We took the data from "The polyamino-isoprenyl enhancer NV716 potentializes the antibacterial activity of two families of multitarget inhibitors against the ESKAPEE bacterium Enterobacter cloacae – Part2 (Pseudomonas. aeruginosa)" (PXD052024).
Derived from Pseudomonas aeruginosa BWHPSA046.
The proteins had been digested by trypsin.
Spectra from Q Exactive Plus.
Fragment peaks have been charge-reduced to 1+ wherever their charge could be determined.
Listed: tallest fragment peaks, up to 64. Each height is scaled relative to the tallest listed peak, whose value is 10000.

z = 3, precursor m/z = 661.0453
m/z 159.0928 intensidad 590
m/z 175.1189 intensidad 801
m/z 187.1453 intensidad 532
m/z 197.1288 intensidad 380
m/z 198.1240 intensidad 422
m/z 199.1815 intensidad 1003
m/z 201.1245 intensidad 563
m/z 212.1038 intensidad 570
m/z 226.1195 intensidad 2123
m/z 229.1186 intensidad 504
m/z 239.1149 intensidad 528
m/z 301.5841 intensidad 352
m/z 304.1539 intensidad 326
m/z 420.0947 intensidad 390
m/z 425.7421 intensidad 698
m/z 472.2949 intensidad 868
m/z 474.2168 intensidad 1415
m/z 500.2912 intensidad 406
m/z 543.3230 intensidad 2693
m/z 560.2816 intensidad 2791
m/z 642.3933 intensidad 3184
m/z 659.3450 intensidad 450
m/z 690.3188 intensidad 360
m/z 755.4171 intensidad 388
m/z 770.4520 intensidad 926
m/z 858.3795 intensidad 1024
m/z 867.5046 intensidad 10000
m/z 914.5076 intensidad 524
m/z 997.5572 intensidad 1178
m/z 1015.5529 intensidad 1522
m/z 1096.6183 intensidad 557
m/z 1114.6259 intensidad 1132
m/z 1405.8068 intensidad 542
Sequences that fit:
1) VELPHPLAGTVPQVASPIR - 0.99
Modifications: none
Chemical formula: C90H149N25O25
Share of listed intensity explained: 71%
Marked peaks: y1 at 175.1189, y5 at 543.3230, y6 at 642.3933, y7 at 770.4520, y8 at 867.5046, y14 at 1405.8068, b2 at 229.1186, b9 at 914.5076, b10 at 1015.5529, b11 at 1114.6259, b15^2+ at 755.4171, y8-NH3^2+ at 425.7421, b10-H2O at 997.5572, b11-H2O at 1096.6183, a2 at 201.1245, internal VP at 197.1288, internal PQ-CO at 198.1240, internal PQ at 226.1195